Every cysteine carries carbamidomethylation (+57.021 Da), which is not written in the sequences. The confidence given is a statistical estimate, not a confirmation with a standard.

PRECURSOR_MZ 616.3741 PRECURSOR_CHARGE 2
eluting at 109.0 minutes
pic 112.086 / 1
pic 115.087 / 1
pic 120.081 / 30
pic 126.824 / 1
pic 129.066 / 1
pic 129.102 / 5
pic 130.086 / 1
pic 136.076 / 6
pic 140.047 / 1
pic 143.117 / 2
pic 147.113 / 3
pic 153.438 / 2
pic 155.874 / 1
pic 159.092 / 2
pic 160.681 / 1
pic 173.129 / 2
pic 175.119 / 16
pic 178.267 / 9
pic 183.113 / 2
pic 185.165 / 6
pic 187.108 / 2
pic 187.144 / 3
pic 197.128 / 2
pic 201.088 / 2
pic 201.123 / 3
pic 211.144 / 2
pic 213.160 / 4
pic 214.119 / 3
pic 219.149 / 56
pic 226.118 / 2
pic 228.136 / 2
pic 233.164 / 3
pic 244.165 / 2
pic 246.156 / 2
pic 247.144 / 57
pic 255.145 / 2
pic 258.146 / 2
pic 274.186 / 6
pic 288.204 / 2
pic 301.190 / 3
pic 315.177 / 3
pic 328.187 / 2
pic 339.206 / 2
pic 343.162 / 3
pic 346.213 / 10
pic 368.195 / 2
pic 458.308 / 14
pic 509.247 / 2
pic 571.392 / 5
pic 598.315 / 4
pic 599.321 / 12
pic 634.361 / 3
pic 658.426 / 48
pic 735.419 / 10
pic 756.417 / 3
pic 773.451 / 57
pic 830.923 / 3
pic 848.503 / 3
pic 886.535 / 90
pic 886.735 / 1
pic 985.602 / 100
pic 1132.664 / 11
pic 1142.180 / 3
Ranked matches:
1. VFVLDSLGLLR (very strong)
Chemical formula: C58H98N14O15; Monoisotopic mass: 1230.7336 Da; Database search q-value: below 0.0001; Measured neutral mass: 1230.734 Da; Residues the ladder does not order: G8-L9
Annotated peaks: 112.086 = R-NH3 immonium, 120.081 = F immonium, 173.129 = internal SL-CO, 175.119 = y1, 183.113 = internal SL-H2O, 185.165 = internal VL-CO, 201.123 = internal SL, 213.160 = internal VL, 219.149 = a2, 247.144 = b2, 258.146 = internal SLG, 288.204 = y2, 328.187 = internal VLD, 346.213 = b3, 458.308 = y4, 571.392 = y5, 658.426 = y6, 773.451 = y7, 886.535 = y8, 985.602 = y9, 1132.664 = y10

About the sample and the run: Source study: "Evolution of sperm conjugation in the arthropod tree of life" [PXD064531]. The proteins underwent trypsin digestion. Instrument = Orbitrap Fusion Lumos.